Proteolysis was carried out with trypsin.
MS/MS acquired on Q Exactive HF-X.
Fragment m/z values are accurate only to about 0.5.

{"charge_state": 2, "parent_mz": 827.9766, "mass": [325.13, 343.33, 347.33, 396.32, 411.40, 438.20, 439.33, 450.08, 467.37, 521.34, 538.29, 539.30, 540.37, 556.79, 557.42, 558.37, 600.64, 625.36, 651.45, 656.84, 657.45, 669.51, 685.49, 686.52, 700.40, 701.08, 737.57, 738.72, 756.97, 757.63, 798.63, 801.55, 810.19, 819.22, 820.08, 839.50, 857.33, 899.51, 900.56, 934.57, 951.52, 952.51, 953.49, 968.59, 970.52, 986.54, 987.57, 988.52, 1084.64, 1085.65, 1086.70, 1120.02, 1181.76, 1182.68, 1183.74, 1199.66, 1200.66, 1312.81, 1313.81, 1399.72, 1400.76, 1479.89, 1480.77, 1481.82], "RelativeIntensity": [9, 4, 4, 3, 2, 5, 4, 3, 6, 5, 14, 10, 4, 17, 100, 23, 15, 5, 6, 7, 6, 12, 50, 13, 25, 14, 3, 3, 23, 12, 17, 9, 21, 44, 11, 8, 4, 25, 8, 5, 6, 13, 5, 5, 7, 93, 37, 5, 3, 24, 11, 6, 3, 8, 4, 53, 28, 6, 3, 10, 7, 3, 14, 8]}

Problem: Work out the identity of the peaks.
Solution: 347.33 y3; 557.42 y5; 685.49 y6; 798.63 y7; 899.51 y8; 986.54 y9; 1085.65 y10; 1199.66 y11; 600.64 y11(2+); 1312.81 y12; 656.84 y12(2+); 1399.72 y13; 700.40 y13(2+); 756.97 y14(2+); 343.33 b4; 669.51 b7; 857.33 b9; 970.52 b10; 1480.77 b15; 968.59 y9-H2O; 1181.76 y11-H2O; 1182.68 y11-NH3; 325.13 b4-H2O; 438.20 b5-H2O; 651.45 b7-H2O; 839.50 b9-H2O; 952.51 b10-H2O; 819.22 precursor-H2O(2+); 558.37 y5 13C; 686.52 y6 13C; 900.56 y8 13C; 987.57 y9 13C; 1086.70 y10 13C; 1183.74 y11-NH3 13C; 1200.66 y11 13C; 1313.81 y12 13C; 1400.76 y13 13C; 1481.82 b15 13C

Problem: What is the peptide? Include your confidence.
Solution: AAISINVSTLKPLGDR
Certainty: very strong, 99%

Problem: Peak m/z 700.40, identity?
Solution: Assignment for m/z 700.40: y13(2+), i.e. the last 13 residues (SINVSTLKPLGDR), charge 2+.

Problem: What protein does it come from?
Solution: Co-chaperonin GroES (groES, B1XK80, Picosynechococcus sp.), residues 2 to 17.